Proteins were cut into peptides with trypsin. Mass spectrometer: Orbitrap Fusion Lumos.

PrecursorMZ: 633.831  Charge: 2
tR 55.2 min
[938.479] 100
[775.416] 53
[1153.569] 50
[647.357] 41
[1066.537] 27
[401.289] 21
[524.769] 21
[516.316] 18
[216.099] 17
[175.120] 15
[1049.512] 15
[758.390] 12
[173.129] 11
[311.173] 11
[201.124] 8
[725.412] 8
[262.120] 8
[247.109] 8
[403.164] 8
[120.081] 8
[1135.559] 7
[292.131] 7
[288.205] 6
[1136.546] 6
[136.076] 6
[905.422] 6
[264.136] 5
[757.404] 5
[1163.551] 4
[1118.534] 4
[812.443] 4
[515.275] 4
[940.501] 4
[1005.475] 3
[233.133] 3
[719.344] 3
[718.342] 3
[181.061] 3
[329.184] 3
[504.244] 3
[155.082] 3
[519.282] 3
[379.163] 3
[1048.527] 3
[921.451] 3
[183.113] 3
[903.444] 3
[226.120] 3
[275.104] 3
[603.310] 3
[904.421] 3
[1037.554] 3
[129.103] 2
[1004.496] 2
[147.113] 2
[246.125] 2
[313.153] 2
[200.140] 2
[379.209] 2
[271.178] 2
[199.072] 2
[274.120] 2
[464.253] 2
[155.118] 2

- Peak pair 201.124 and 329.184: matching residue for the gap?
  The gap equals 128.060 and corresponds to glutamine (Q), which has a residue mass of 128.059.

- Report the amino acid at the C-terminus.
  Arginine (R)

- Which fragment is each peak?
  Y immonium (136.076) | a2 (173.129) | y1 (175.120) | b2-H2O (183.113) | b2 (201.124) | internal SQ (216.099) | internal QY-CO (264.136) | y2-NH3 (271.178) | y2 (288.205) | internal QY (292.131) | b3-H2O (311.173) | b3 (329.184) | internal SQY (379.163) | y6-H2O^2 (379.209) | y3 (401.289) | y4 (516.316) | y8-H2O^2 (524.769) | y5 (647.357) | y6-H2O (757.404) | y6-NH3 (758.390) | y6 (775.416) | y7-NH3 (921.451) | y7 (938.479) | y8-H2O (1048.527) | y8-NH3 (1049.512) | y8 (1066.537) | y9-H2O (1135.559) | y9-NH3 (1136.546) | y9 (1153.569)

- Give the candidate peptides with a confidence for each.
  ISQYQMDILR - 0.99
Likely co-fragmented peptide: FNVWDVGGQDK, charge 2, m/z 632.80; its peaks: y1 (147.113) | b2 (262.120) | y5 (504.244) | y6 (603.310) | y7 (718.342) | y8 (904.421)